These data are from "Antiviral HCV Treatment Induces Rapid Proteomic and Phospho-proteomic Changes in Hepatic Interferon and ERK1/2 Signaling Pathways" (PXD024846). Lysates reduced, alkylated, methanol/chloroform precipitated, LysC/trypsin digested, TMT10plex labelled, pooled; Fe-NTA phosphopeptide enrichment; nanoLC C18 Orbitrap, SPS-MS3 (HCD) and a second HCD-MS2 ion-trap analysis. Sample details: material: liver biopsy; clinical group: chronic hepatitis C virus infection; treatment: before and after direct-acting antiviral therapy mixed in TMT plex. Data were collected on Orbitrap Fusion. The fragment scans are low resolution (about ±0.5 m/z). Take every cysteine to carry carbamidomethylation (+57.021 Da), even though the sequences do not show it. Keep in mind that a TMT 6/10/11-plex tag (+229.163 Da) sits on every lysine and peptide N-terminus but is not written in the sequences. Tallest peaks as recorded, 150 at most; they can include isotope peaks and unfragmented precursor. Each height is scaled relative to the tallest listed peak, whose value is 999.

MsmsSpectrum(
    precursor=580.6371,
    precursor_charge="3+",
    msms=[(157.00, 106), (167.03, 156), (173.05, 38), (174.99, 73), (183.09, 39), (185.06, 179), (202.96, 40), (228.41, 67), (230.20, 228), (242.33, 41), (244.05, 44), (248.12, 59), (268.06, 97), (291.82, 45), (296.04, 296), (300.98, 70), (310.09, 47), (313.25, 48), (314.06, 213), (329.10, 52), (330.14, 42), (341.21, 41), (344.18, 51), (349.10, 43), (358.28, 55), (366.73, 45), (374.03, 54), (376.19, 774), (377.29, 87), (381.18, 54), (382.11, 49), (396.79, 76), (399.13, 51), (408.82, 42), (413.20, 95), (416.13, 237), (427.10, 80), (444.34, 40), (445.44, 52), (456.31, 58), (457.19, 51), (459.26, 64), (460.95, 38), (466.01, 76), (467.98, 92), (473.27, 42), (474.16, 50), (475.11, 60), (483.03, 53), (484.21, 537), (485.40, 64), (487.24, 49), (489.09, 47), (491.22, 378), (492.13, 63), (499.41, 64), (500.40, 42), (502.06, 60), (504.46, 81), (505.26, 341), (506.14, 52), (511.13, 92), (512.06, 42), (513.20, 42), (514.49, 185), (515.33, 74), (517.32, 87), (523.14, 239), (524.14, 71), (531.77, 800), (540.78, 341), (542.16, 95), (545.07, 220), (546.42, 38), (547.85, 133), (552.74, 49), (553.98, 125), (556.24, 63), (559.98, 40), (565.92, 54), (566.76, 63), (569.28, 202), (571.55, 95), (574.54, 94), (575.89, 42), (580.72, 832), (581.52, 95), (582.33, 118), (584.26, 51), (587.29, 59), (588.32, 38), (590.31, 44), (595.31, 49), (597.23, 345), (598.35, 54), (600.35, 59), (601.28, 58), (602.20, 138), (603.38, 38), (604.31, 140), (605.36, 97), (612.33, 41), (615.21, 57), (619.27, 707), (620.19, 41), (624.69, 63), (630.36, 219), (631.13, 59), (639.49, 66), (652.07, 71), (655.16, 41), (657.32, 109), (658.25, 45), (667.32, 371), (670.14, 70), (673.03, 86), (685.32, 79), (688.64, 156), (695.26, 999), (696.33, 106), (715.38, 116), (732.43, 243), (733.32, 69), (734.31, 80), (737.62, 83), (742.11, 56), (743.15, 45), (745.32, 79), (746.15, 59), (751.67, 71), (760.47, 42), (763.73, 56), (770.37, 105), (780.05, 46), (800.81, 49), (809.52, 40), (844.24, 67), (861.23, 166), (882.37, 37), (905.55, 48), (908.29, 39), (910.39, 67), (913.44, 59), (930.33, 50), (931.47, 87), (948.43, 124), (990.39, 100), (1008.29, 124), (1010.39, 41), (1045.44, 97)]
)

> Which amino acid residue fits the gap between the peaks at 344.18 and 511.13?
Between the peaks lies a gap of 166.95, matching serine (S) with phosphorylation, for which the residue mass is 167.00.

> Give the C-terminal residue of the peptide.
Lysine [K].

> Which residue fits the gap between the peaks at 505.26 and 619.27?
Measured gap 114.01 versus residue mass 114.04: a match to asparagine (N).

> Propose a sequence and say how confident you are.
NS(+79.97)AIPSELNEK (high, 99%)

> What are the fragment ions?
y1 = 376.19, y2 = 505.26, y3 = 619.27, y4 = 732.43, y6 = 948.43, y7 = 1045.44, y7^2+ = 523.14, b1 = 344.18, b2 = 511.13, b4 = 695.26, b7 = 1008.29, y4-NH3 = 715.38, y6-NH3 = 931.47, b2-H3PO4 = 413.20, b3-H3PO4 = 484.21, b4-H3PO4 = 597.23, b7-H3PO4 = 910.39, b7-H2O = 990.39, b9-H3PO4^2+ = 569.28, a4 = 667.32, prec-H2O^3+ = 574.54, y1 13C = 377.29, b3-H3PO4 13C = 485.40, y2 13C = 506.14, b2 13C = 512.06, b4-H3PO4 13C = 598.35, y3 13C = 620.19, b4 13C = 696.33, y4 13C = 733.32

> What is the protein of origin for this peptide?
Optineurin (OPTN, Q96CV9), residues 341 to 351.

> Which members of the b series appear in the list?
b1, b2, b4 and b7.

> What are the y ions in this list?
y1, y2, y3, y4, y6 and y7.